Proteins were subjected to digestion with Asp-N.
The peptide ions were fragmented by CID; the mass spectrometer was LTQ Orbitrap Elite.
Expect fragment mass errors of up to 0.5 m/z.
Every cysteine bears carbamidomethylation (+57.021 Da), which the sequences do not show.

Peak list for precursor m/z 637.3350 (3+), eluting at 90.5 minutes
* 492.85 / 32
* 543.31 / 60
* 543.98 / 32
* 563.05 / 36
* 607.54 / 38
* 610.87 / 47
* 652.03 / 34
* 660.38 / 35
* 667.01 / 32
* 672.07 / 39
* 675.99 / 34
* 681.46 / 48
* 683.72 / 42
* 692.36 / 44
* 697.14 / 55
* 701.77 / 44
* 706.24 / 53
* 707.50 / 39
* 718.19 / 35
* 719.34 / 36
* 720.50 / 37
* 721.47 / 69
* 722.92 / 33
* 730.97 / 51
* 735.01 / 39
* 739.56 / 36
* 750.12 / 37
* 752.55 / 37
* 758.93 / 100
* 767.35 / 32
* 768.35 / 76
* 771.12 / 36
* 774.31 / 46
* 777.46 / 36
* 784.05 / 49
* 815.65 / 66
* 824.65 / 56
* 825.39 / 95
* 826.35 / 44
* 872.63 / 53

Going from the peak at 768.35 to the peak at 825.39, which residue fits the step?
Gap 57.04: glycine (G), residue mass 57.02.

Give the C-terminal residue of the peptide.
K, that is, lysine.

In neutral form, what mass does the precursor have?
1908.983 Da; that is (m/z − 1.00728) times 3.

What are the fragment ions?
y5 = 681.46, y6 = 768.35, y7 = 825.39, y14^2 = 767.35, y15^2 = 824.65, b9^2 = 492.85, b10^2 = 543.31, b13^2 = 697.14, y7+i = 826.35

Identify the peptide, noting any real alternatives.
DFNPKIVGLTGSYEEIK, probability 0.99

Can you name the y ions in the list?
y5, y6, y7, y14 and y15.

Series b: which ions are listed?
b9, b10 and b13.

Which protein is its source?
Protein sco1 (sco1, O42899), residues 179 to 195.

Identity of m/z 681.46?
At m/z 681.46: y5, corresponding to the last 5 residues (YEEIK), charge 1+.